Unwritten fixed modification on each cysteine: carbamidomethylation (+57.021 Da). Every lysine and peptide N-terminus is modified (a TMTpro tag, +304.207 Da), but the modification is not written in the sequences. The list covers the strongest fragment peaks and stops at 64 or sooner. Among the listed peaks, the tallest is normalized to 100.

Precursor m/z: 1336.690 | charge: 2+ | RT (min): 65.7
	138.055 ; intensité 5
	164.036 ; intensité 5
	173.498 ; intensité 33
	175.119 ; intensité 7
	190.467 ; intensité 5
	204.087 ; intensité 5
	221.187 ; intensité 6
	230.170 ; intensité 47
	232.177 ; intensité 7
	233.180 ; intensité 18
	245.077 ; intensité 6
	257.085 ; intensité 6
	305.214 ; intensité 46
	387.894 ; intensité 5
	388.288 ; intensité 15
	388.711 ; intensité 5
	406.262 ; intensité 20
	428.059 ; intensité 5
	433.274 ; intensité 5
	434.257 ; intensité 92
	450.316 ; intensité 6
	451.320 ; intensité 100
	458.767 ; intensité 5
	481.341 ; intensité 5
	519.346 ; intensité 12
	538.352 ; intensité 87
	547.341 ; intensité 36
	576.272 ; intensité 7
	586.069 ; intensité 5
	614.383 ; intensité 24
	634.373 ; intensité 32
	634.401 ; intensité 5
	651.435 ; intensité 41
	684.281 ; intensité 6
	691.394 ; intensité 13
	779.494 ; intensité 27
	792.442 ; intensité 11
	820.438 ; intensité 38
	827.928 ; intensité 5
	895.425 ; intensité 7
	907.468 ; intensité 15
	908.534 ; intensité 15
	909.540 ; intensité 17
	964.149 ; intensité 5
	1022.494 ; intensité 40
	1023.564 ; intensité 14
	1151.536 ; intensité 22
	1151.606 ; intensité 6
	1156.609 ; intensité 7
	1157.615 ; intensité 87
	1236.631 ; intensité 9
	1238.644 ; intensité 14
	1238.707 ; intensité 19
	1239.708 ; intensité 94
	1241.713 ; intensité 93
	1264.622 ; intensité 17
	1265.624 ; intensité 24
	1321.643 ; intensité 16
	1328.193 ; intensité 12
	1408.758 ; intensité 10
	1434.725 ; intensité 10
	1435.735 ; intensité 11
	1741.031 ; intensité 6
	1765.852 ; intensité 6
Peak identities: 451.320 y1 +K, 538.352 y2 +S, 651.435 y3 +L, 779.494 y4 +Q, 908.534 y5 +E, 1023.564 y6 +D, 1238.644 y8 +SQ, 1408.758 y10 +GI, 434.257 b1 +E, 547.341 b2 +L, 634.373 b3 +S, 691.394 b4 +G, 820.438 b5 +E, 907.468 b6 +S, 1022.494 b7 +D, 1151.536 b8 +E, 1264.622 b9 +L, 1321.643 b10 +G, 1434.725 b11 +I, 406.262 a1, 519.346 a2, 792.442 a5, 1236.631 a9, 245.077 int. DE, 305.214 tag ion, 909.540 y5 isotope, 1265.624 b9 isotope, 1435.735 b11 isotope
Match: ELSGESDELGISQDEQLSK (99%)
Mods: only the fixed ones; Chemical formula: C100[13C]14H188N24[15N]4O44; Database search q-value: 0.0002; Order taken from the database: S12-Q13

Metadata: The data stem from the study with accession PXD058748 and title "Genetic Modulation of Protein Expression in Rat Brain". The sample originates from Rattus norvegicus. Experimental condition: material: whole brain. Digestion protease: trypsin. Which instrument and fragmentation? Orbitrap Fusion and HCD.